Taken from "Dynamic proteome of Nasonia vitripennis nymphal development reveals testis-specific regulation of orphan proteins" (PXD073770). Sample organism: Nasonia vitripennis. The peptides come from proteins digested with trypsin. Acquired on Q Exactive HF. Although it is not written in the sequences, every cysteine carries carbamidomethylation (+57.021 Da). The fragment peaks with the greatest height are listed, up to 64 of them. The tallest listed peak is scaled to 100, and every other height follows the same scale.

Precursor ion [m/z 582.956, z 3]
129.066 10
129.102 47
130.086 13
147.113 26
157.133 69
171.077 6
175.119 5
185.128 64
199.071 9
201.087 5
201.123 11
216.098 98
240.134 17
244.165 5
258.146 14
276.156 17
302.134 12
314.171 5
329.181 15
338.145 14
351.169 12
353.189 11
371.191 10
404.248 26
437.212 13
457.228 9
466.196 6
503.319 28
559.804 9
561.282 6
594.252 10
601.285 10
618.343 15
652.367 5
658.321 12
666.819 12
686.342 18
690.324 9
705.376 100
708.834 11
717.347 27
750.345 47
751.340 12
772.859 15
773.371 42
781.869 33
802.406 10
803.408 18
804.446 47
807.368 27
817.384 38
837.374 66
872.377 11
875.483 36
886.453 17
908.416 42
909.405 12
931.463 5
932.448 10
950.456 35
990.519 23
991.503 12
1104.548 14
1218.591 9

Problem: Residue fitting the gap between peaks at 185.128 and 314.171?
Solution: The spacing comes out at 129.043. That corresponds to glutamate (E), residue mass 129.043.

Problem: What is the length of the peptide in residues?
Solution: 16 amino acid residues.

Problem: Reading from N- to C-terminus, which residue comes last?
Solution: Lysine (K).

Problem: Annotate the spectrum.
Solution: 705.376 (y6) | 157.133 (a2) | 185.128 (b2) | 129.102 (y1-H2O) | 804.446 (y7) | 817.384 (y15++) | 875.483 (y8) | 781.869 (y14++) | 503.319 (y4) | 717.347 (y13++) | 404.248 (y3) | 147.113 (y1) | 990.519 (y9) | 276.156 (y2) | 618.343 (y5) | 772.859 (y14-H2O++) | 1104.548 (y10) | 258.146 (y2-H2O) | 130.086 (y1-NH3) | 666.819 (y12++) | 302.134 (int AET) | 658.321 (y12-NH3++) | 708.834 (y13-NH3++) | 353.189 (y6++) | 872.377 (b8) | 601.285 (y11-NH3++) | 1218.591 (y11) | 314.171 (b3) | 201.087 (int AE)

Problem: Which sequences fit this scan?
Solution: IAETNNNDAVSDVKEK
Estimated confidence: 0.99
Next best: -
Likely also present: TNLSGVQDGM[+15.9949]K [z=2] - 216.098 (b2) | 329.181 (b3) | 351.169 (y3) | 466.196 (y4) | 594.252 (y5) | 750.345 (y7) | 837.374 (y8) | 950.456 (y9)